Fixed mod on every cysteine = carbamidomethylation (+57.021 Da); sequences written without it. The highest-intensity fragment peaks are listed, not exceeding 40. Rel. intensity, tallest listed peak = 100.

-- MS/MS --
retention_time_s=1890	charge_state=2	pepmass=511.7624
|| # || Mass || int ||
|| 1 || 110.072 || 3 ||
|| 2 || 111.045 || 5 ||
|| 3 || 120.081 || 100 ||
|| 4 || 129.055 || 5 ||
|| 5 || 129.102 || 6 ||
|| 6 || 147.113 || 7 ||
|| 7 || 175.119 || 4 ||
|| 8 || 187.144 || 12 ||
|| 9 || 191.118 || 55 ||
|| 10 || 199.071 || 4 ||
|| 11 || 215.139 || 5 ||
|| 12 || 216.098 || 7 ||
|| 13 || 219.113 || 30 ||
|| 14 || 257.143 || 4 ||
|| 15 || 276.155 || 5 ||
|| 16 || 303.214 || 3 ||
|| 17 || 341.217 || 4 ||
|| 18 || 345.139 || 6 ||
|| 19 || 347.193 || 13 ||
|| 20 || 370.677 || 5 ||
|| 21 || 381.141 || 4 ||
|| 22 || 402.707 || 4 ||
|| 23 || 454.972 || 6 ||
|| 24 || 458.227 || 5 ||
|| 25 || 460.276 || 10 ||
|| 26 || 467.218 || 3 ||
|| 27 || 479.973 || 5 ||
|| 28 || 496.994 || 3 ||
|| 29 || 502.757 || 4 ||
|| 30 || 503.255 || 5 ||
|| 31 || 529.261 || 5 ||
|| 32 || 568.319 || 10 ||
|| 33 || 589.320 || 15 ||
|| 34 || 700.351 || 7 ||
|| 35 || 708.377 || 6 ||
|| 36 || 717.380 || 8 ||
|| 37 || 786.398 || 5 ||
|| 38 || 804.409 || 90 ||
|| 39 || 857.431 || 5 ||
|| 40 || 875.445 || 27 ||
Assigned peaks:
- imm(F), 120.081
- y1-H2O, 129.102
- y1, 147.113
- a2, 191.118
- int SQ, 216.098
- b2, 219.113
- y2, 276.155
- int SQE, 345.139
- y3, 347.193
- y7 2+, 402.707
- int SQEL, 458.227
- y4, 460.276
- precursor-H2O 2+, 502.757
- precursor-H2O 2+ M+1, 503.255
- y5, 589.320
- y6-NH3, 700.351
- y6, 717.380
- y7-H2O, 786.398
- y7, 804.409
- y8-H2O, 857.431
- y8, 875.445
Potential peptides:
* FASQELAEK | 50%
* FASQEIAEK | 50%
Observed mass: 1021.510 Da

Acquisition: The sample under study is from Homo sapiens. Fragmentation technique: HCD.